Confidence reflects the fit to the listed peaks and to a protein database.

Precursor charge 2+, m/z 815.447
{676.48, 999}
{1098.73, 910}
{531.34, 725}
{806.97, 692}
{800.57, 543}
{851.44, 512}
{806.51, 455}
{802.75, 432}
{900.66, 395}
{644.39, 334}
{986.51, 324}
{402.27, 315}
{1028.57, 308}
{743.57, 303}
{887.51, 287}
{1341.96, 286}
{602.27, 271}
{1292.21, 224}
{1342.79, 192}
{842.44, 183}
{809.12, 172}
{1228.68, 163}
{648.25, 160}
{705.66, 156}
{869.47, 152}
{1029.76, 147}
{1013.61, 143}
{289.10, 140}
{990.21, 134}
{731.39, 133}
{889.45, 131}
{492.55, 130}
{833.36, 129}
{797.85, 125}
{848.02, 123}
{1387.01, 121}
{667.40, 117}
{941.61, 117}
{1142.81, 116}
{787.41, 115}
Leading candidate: DYPLIEVGVLELNR 0.99
Mods: none
Chemical formula: C74H120N18O23
Monoisotopic mass: 1628.8774 Da
Matched intensity: 50%
Backbone bonds with an ion: 9 of 13
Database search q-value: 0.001
From protein: Catalase (katA, A0A975BKI2)
Residues: 287-300
Taxon: Desulfonema magnum
Observed mass: 1628.879 Da
Order taken from the database: D1-Y2, P3-I5, N13-R14
Matched peaks:
{676.48, 999} (y12^2+)
{1098.73, 910} (?)
{531.34, 725} (y4)
{806.97, 692} (?)
{800.57, 543} (y7)
{851.44, 512} (?)
{806.51, 455} (precursor-H2O^2+)
{802.75, 432} (?)
{900.66, 395} (?)
{644.39, 334} (y5)
{986.51, 324} (b9)
{402.27, 315} (y3)
{1028.57, 308} (y9)
{743.57, 303} (y6)
{887.51, 287} (b8)
{1341.96, 286} (?)
{602.27, 271} (b5)
{1292.21, 224} (?)
{1342.79, 192} (?)
{842.44, 183} (?)
{809.12, 172} (?)
{1228.68, 163} (b11)
{648.25, 160} (?)
{705.66, 156} (?)
{869.47, 152} (b8-H2O)
{1029.76, 147} (y9 13C)
{1013.61, 143} (?)
{289.10, 140} (y2)
{990.21, 134} (?)
{731.39, 133} (b6)
{889.45, 131} (?)
{492.55, 130} (?)
{833.36, 129} (?)
{797.85, 125} (?)
{848.02, 123} (?)
{1387.01, 121} (?)
{667.40, 117} (y12-H2O^2+)
{941.61, 117} (?)
{1142.81, 116} (?)
{787.41, 115} (?)

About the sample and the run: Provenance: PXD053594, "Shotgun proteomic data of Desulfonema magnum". Derived from Desulfonema magnum str. Montpellier. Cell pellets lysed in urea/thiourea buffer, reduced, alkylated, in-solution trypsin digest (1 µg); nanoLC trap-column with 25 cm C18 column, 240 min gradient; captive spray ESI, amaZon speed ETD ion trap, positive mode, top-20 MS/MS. Sample details: material: cells; medium: succinate; extract: whole-cell lysate, in-solution tryptic digest (shotgun). The proteins underwent trypsin digestion. Instrument of acquisition: Bruker Daltonics amaZon series. Fragment tolerance: 0.5 m/z.